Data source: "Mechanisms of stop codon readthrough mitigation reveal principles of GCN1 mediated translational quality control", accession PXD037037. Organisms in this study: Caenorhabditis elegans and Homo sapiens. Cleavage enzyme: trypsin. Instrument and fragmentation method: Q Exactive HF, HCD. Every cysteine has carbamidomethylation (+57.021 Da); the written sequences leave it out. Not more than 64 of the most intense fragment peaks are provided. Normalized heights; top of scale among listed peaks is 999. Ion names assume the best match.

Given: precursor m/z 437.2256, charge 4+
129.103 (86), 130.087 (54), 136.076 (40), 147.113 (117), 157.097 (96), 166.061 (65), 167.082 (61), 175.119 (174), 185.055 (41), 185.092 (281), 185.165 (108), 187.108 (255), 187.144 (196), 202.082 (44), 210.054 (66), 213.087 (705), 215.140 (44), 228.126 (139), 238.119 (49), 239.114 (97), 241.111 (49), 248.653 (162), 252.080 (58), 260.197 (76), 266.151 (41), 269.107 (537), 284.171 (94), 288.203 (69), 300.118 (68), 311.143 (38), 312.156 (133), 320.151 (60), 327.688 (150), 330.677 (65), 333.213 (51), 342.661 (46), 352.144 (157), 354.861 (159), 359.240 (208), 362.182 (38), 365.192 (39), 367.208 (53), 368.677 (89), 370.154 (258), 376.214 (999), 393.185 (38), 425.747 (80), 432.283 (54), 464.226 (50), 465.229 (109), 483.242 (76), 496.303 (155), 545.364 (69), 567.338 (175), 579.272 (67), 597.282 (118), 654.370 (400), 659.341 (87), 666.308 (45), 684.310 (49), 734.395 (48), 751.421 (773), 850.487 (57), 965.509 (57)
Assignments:
175.119 → y1+
288.203 → y2+
359.240 → y3+
496.303 → y4+
248.653 → y4++
567.338 → y5+
284.171 → y5++
654.370 → y6+
327.688 → y6++
751.421 → y7+
376.214 → y7++
850.487 → y8+
425.747 → y8++
965.509 → y9+
354.861 → y10+++
269.107 → b2+
370.154 → b3+
483.242 → b4+
597.282 → b5+
684.310 → b6+
342.661 → b6++
734.395 → y7-NH3+
367.208 → y7-H2O++
352.144 → b3-H2O+
465.229 → b4-H2O+
579.272 → b5-H2O+
666.308 → b6-H2O+
241.111 → a2+
157.097 → int SP-CO
167.082 → int SP-H2O
185.092 → int SP
187.144 → int TI-CO
202.082 → int NS
213.087 → int PD
215.140 → int TI
239.114 → int HT
300.118 → int SPD
312.156 → int PDV
393.185 → int PSAH
464.226 → int PSAHA
Top candidate: MHTINSPDVPSAHAIR
Confidence in the match: 99%
Mods: none
Explained intensity: 80%
Cleavages seen: 14 of 15
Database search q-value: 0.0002
Source protein: Probable galaptin lec-8 (lec-8, Q09610)
Position in protein: 1-16
Order not fixed by the main ion series: M1-H2